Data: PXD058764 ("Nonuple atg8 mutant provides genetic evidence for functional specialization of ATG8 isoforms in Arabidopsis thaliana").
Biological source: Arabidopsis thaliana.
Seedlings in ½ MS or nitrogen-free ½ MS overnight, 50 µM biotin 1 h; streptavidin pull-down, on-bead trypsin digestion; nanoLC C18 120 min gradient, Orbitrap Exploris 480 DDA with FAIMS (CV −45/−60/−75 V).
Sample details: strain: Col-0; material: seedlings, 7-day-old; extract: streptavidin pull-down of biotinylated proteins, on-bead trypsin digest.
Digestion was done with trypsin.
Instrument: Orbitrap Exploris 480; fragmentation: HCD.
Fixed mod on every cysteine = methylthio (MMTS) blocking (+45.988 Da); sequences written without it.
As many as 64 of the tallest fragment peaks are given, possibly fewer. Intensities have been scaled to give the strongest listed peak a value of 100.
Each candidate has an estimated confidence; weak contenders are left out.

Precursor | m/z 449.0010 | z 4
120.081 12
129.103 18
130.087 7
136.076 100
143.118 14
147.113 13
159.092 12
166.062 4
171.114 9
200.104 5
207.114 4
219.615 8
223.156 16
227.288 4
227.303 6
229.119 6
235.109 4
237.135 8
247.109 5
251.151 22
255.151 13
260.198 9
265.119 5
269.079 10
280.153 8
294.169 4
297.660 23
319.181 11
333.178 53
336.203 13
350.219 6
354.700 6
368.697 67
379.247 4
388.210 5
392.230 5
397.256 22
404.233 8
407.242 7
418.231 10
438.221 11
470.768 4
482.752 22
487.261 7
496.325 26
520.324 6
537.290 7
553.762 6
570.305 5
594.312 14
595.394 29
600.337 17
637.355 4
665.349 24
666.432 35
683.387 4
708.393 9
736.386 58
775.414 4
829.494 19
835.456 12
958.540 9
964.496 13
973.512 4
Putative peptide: RHSGVGAAVEYAVVHLK
ID confidence: near certain, 99%
Elemental formula: C80H129N25O22
Calculated monoisotopic mass: 1791.9744 Da
Error: +0.3 ppm
Cleavages seen: 14 of 16
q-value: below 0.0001
Order not shown by the fragments: R1-H2, S3-G4
Annotation: 147.113 y1 | 260.198 y2 | 397.256 y3 | 496.325 y4 | 595.394 y5 | 666.432 y6 | 829.494 y7 | 958.540 y8 | 294.169 b2 | 438.221 b4 | 219.615 b4++ | 537.290 b5 | 594.312 b6 | 297.660 b6++ | 665.349 b7 | 333.178 b7++ | 736.386 b8 | 368.697 b8++ | 835.456 b9 | 418.231 b9++ | 964.496 b10 | 482.752 b10++ | 129.103 y1-H2O | 130.087 y1-NH3 | 379.247 y3-H2O | 470.768 y8-H2O++ | 637.355 a7 | 708.393 a8 | 143.118 internal AV-CO | 171.114 internal AV | 200.104 internal GAA | 207.114 internal YA-CO | 223.156 internal HL-CO | 229.119 internal VE | 235.109 internal YA | 237.135 internal VH | 251.151 internal HL | 336.203 internal VVH | 350.219 internal VHL | 407.242 internal AVVH | 136.076 imm. Y